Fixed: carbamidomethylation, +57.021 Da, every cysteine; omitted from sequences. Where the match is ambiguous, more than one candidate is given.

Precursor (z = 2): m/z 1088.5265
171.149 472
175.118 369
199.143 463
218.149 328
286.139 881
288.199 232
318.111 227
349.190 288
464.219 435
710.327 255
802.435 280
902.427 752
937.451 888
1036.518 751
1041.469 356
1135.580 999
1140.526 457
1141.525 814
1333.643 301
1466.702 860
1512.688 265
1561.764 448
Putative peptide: VDAMVGHGGLVVFDDTVDMAK, 90%
Molecular formula: C94H150N24O31S2
Mass error: +2.0 ppm
Intensity explained: 71%
Bond coverage: 9 of 20
Order not shown by the fragments: V1-A3, M4-H7, G8-L10, F13-D15, T16-V17, A20-K21
Fragment assignments:
171.149 472 int VV-CO
175.118 369 unassigned
199.143 463 int VV
218.149 328 y2
286.139 881 b3
288.199 232 unassigned
318.111 227 int DAM
349.190 288 y3
464.219 435 y4
710.327 255 b7
802.435 280 unassigned
902.427 752 unassigned
937.451 888 b10
1036.518 751 b11
1041.469 356 y9
1135.580 999 b12
1140.526 457 y10
1141.525 814 unassigned
1333.643 301 unassigned
1466.702 860 y14
1512.688 265 b15
1561.764 448 unassigned

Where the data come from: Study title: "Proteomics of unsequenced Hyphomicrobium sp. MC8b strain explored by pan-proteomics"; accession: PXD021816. Biological source: Hyphomicrobium sp. MC8b. Conditions of this sample: strain: MC8b; material: cells; medium: mineral minimal medium; time: exponential phase; genome: PRJEB40967. Proteolytic enzyme: trypsin. The spectra were recorded on Q Exactive HF.